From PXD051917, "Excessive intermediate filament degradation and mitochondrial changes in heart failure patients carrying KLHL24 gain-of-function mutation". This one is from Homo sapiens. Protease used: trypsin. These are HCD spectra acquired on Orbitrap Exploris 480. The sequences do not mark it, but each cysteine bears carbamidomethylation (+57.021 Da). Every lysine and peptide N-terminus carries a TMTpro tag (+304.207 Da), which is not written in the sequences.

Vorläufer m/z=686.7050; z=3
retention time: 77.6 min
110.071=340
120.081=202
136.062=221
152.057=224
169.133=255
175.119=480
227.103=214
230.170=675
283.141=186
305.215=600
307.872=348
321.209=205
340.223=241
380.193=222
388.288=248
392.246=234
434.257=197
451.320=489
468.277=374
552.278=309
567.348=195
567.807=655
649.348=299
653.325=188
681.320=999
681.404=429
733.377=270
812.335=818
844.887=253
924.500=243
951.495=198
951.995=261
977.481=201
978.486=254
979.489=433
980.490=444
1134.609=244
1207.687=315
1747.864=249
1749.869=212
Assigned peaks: 305.215 whole tag, 451.320 y1, 468.277 b1, 567.348 b2, 567.807 y7²⁺, 924.500 b5, 1134.609 y7
Best hit: YVLEDGPEEDRK
Reliability: 0.90
Mods: only the fixed ones; Calculated mass: 2057.0926 Da; Error: +0.3 ppm; Share of listed intensity explained: 21%; Bond coverage: 4 of 11; Source protein: Tubulin-specific chaperone E (TBCE, Q15813); Protein positions: 89-100; Observed mass: 2057.093 Da; Stretches of unproven order: L3-D5, G6-R11